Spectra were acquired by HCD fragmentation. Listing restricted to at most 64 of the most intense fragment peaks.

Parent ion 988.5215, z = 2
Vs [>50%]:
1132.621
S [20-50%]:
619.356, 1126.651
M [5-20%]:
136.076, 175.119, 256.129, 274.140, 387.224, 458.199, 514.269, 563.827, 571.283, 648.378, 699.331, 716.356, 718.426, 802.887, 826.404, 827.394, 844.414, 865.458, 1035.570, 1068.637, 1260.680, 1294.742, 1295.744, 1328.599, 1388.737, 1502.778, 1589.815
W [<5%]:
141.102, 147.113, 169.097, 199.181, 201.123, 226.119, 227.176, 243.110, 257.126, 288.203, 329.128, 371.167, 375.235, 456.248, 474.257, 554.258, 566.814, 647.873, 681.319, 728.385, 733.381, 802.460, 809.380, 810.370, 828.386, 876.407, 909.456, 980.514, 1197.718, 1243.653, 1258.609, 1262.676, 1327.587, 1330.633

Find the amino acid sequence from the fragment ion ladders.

Precursor: m/z 988.5215; charge: 2+; neutral mass: 1975.028 Da.

y fragments, read from the C-terminus, starting with one water and one proton (19.018):
y1 175.119: +156.101 = R
y2 288.203: +113.084 = L/I
y3 375.235: +87.032 = S
y5 619.356: +244.121 = a gap (could be F + P, or L/I + M, in either order)
y6 718.426: +99.070 = V
y7 865.458: +147.032 = M(+15.99)
y9 1035.570: +170.112 = a gap (could be A + V, or G + L/I, in either order)
y10 1132.621: +97.051 = P
y11 1260.680: +128.059 = Q
y12 1388.737: +128.057 = Q
y13 1502.778: +114.041 = N
y14 1589.815: +87.037 = S
Last y -> MH+ (whole peptide): 386.22 = a stretch of undetermined residues

b ladder, read from the N-terminal end, beginning with a proton (1.007):
b(n) 274.140: +273.133 = a gap (could be C(+57.02) + L/I, in either order)
b(n) 387.224: +113.084 = L/I
b(n) 474.257: +87.033 = S
b(n) 716.356: +242.099 = a gap (could be N + Q, in either order)
b(n) 844.414: +128.058 = Q
b(n) 1258.609: +414.195 = a stretch of undetermined residues

Sequence with mass gaps: [273.133 Da]LSNQQP[170.112 Da]M[+15.9949]V[244.121 Da]SLR. Mass does not tell L from I, so L stands for either.

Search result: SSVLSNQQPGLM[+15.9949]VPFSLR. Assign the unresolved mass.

273.133 = SSV (calculated 273.132)
170.112 = GL (calculated 170.106)
244.121 = PF (calculated 244.121)
The peptide's calculated mass is 1975.020 Da.

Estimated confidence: firm
Peak labels:
175.119 → y1
288.203 → y2
375.235 → y3
619.356 → y5
718.426 → y6
865.458 → y7
1035.570 → y9
1132.621 → y10
566.814 → y10^2
1260.680 → y11
1388.737 → y12
1502.778 → y13
1589.815 → y14
274.140 → b3
387.224 → b4
474.257 → b5
716.356 → b7
844.414 → b8
1258.609 → b12
1243.653 → y11-NH3
256.129 → b3-H2O
456.248 → b5-H2O
699.331 → b7-NH3
826.404 → b8-H2O
827.394 → b8-NH3
201.123 → LS internal
226.119 → QP internal
243.110 → NQ internal
257.126 → QQ internal
371.167 → NQQ internal
458.199 → SNQQ internal
514.269 → PGLM[+15.9949]V internal